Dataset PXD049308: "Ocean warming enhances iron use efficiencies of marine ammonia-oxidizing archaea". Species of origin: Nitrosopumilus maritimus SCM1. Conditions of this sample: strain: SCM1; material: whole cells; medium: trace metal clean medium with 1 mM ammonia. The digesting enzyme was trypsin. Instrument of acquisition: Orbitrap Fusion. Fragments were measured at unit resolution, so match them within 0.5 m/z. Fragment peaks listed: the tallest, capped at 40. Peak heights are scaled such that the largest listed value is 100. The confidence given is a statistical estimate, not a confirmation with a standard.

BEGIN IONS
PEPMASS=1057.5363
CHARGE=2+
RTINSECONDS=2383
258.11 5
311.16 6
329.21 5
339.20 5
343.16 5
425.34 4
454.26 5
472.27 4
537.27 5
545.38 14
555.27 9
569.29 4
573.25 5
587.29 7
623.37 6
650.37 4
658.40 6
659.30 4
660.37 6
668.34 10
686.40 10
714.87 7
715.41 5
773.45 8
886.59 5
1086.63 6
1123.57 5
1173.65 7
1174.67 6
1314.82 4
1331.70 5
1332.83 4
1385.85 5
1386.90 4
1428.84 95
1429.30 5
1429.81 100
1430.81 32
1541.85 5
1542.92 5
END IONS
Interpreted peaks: {"y4": 545.38, "y5 +D": 660.37, "y6 +L": 773.45, "y7 +I": 886.59, "y9 +AE": 1086.63, "y10 +S": 1173.65, "y10++": 587.29, "y12 +GT": 1331.70, "y13 +P": 1428.84, "y13++": 714.87, "b3 +EAG": 258.11, "b5 +VD": 472.27, "b6 +T": 573.25, "b7 +L": 686.40, "y12-NH3": 1314.82, "b4-H2O": 339.20, "b5-H2O": 454.26, "b6-H2O": 555.27, "b7-H2O": 668.34, "a4": 329.21, "a7": 658.40, "y10 iso1": 1174.67, "y12 iso1": 1332.83}
Best match: EAGVDTLPGTSAEILDQELR
Chance of being right: 99%
Modifications: none
Molecular formula: C89H148N24O35
Calculated mass: 2113.0539 Da
Explained intensity: 54%
Bonds covered: 11 of 19
From protein: 5-amino-6-(D-ribitylamino)uracil--L-tyrosine 4-hydroxyphenyl transferase (Nmar_0592, A9A359)
Residues: 178-197
Organism: Nitrosopumilus maritimus
Precursor neutral mass: 2113.058 Da
Residues whose order the peaks leave open: E1-G3, V4-D5, G9-T10, A12-E13, Q17-R20